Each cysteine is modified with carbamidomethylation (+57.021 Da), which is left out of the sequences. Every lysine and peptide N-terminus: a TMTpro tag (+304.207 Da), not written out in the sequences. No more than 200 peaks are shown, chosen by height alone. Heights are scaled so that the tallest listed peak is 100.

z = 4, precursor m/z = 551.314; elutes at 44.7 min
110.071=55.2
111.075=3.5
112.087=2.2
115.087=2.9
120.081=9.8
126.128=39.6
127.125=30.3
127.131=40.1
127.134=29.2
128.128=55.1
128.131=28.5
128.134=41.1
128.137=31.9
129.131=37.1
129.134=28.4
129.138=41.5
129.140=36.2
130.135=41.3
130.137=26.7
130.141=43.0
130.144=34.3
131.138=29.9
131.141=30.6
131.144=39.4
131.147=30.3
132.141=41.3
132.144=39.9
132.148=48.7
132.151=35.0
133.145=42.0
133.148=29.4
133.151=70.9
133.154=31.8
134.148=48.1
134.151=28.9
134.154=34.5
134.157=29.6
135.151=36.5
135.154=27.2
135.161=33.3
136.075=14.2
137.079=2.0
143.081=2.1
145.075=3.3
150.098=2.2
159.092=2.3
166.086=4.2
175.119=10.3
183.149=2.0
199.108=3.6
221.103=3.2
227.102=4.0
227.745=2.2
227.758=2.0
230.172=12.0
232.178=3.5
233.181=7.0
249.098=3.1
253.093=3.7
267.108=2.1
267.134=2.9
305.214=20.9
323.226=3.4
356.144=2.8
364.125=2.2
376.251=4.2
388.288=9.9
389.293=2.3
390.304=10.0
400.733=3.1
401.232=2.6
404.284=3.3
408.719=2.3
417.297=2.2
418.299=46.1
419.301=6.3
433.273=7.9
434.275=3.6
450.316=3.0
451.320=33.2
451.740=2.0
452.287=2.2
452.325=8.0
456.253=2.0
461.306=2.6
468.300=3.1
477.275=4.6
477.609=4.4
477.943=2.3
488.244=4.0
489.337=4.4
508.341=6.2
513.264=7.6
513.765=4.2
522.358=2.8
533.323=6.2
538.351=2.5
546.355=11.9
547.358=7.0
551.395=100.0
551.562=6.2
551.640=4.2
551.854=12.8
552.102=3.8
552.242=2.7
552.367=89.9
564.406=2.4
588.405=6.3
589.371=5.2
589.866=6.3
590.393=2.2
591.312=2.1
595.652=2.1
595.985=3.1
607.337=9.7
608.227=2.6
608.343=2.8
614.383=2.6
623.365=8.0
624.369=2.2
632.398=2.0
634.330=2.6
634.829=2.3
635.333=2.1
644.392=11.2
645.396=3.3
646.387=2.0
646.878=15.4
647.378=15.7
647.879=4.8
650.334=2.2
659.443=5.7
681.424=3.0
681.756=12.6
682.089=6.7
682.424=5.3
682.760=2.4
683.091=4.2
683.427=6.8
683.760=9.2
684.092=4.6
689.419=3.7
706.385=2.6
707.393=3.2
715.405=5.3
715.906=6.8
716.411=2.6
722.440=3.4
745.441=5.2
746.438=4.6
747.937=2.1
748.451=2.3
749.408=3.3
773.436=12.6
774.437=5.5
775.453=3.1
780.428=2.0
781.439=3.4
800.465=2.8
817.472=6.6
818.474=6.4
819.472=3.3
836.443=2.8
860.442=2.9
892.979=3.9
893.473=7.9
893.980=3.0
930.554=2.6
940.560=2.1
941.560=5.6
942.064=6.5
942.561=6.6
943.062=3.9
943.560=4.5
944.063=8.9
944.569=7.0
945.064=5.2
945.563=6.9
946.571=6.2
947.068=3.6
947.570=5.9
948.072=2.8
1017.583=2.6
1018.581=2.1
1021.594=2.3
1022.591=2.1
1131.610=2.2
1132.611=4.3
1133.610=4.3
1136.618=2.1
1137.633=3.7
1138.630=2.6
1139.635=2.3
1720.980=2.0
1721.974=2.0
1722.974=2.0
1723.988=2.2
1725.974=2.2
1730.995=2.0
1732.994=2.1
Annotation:
451.32: y1 +K
468.30: y5^2+
589.37: y7^2+ +LE
646.88: y8^2+ +D
715.41: y9^2+ +H
477.28: y9^3+
892.98: y12^2+ +PEE
595.65: y12^3+
418.30: b1 +I
644.39: b3 +PE
773.44: b4 +E
513.26: b6^2+ +HD
634.33: b8^2+ +LE
590.39: y2-NH3
390.30: a1
745.44: a4
356.14: int PEE
608.23: int PEEHD
110.07: imm H
112.09: imm R-NH3
305.21: cleaved tag
126.13: tag reporter
127.13: tag reporter
127.13: tag reporter
127.13: tag reporter
128.13: tag reporter
128.13: tag reporter
128.13: tag reporter
128.14: tag reporter
129.13: tag reporter
129.13: tag reporter
129.14: tag reporter
129.14: tag reporter
130.14: tag reporter
130.14: tag reporter
130.14: tag reporter
130.14: tag reporter
131.14: tag reporter
131.14: tag reporter
131.14: tag reporter
131.15: tag reporter
132.14: tag reporter
132.14: tag reporter
132.15: tag reporter
132.15: tag reporter
133.15: tag reporter
133.15: tag reporter
133.15: tag reporter
133.15: tag reporter
134.15: tag reporter
134.15: tag reporter
134.15: tag reporter
134.16: tag reporter
135.15: tag reporter
135.15: tag reporter
135.16: tag reporter
111.08: imm H isotope
419.30: b1 isotope
452.33: y1 isotope
477.61: y9^3+ isotope
477.94: y9^3+ 2nd isotope
513.77: b6^2+ isotope
595.99: y12^3+ isotope
634.83: b8^2+ isotope
635.33: b8^2+ 2nd isotope
645.40: b3 isotope
647.38: y8^2+ isotope
647.88: y8^2+ 2nd isotope
715.91: y9^2+ isotope
716.41: y9^2+ 2nd isotope
746.44: a4 isotope
774.44: b4 isotope
Hits:
  IPEEHDLESQIRK [99%]
Modified residues: only the fixed ones; Molecular formula: C84[13C]14H162N22[15N]4O30; Protein: Regulatory-associated protein of mTOR (RPTOR, Q8N122); Position in protein: 974-986; Species: Homo sapiens

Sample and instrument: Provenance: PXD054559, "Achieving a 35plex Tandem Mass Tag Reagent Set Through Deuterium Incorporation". The specimen is from Homo sapiens. Conditions of this sample: material: cells. The peptides come from proteins digested with trypsin. The data were collected using HCD fragmentation.